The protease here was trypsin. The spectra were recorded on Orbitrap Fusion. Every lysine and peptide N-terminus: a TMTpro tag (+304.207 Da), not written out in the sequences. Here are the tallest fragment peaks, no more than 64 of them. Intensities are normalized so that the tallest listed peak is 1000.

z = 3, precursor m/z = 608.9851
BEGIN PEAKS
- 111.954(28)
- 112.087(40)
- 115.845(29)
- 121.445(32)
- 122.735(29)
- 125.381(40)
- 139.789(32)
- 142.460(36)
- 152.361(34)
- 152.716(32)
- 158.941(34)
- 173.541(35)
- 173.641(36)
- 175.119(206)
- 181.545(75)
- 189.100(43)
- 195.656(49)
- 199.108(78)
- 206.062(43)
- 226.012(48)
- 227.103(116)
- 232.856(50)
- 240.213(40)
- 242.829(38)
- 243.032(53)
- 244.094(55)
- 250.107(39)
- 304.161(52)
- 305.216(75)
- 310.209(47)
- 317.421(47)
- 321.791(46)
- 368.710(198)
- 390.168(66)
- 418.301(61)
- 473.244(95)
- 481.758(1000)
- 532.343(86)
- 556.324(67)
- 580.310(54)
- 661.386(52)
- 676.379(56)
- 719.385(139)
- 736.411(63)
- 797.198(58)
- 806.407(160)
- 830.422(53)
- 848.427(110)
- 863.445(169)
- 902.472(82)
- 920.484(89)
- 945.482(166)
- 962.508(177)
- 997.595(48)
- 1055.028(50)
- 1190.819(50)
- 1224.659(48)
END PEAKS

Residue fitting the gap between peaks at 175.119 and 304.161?
With a residue mass of 129.043, glutamate (E) matches the gap of 129.042.

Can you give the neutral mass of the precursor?
1823.933 Da = 3 × (m/z − 1.00728).

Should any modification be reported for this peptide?
The answer is no.

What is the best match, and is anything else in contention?
INESDPEYLRER 0.99

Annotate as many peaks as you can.
R-NH3 immonium (112.087) | y1 (175.119) | internal-PE-CO (199.108) | internal-PE (227.103) | internal-NE (244.094) | y2 (304.161) | tag ion (305.216) | y5^2 (368.710) | internal-PEY (390.168) | b1 (418.301) | y7-NH3^2 (473.244) | y7^2 (481.758) | b2 (532.343) | y4-NH3 (556.324) | b3 (661.386) | y5-NH3 (719.385) | y5 (736.411) | y6-NH3 (848.427) | b5 (863.445) | y7-NH3 (945.482) | y7 (962.508)

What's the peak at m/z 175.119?
The peak at m/z 175.119 is assigned to y1, which represents the last residue (R), charge 1+.